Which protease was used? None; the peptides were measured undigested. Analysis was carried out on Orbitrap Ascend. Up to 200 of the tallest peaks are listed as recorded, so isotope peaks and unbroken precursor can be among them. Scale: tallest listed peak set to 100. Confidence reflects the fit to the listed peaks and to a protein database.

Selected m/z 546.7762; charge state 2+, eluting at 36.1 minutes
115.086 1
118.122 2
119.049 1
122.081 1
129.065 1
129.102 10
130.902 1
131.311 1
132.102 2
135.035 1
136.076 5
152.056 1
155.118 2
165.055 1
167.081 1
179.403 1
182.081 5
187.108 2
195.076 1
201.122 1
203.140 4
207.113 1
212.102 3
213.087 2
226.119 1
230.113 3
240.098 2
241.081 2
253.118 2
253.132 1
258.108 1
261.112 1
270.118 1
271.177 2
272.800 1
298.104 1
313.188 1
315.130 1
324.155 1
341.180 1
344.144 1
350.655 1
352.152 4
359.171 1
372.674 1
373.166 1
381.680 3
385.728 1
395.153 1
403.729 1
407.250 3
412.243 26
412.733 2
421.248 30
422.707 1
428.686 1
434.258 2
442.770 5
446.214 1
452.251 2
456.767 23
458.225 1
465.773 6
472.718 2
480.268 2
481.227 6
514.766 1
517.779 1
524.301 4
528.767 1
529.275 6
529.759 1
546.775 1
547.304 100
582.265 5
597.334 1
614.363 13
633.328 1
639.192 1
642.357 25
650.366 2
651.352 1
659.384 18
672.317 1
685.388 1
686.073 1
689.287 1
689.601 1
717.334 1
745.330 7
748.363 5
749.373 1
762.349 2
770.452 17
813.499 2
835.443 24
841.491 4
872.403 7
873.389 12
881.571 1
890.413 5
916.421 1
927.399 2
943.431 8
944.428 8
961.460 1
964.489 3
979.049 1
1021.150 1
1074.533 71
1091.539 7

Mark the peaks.
132.10: y1 +L
203.14: y2 +A
650.37: y5 +RYQ
835.44: y7 +GQ
964.49: y8 +E
258.11: b2 +QE
315.13: b3 +G
762.35: b6 +QRY
381.68: b6++
890.41: b7 +Q
961.46: b8 +A
481.23: b8++
313.19: y3-H2O
633.33: y5-NH3
240.10: b2-H2O
241.08: b2-NH3
298.10: b3-NH3
582.27: b5-NH3
745.33: b6-NH3
372.67: b6-H2O++
373.17: b6-NH3++
872.40: b7-H2O
873.39: b7-NH3
943.43: b8-H2O
472.72: b8-NH3++
230.11: a2
546.78: prec++
136.08: Imm-Y
944.43: b8-H2O isotope

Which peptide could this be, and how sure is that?
QEGQRYQAL (prob. 0.99)
Looks chimeric with: REVSGIKAAY, 2+, precursor 547.31. Ions: y1 182.08, y2 253.12, y3 324.16, y4 452.25, b5 529.28, b6 642.36, b7 770.45, b8 841.49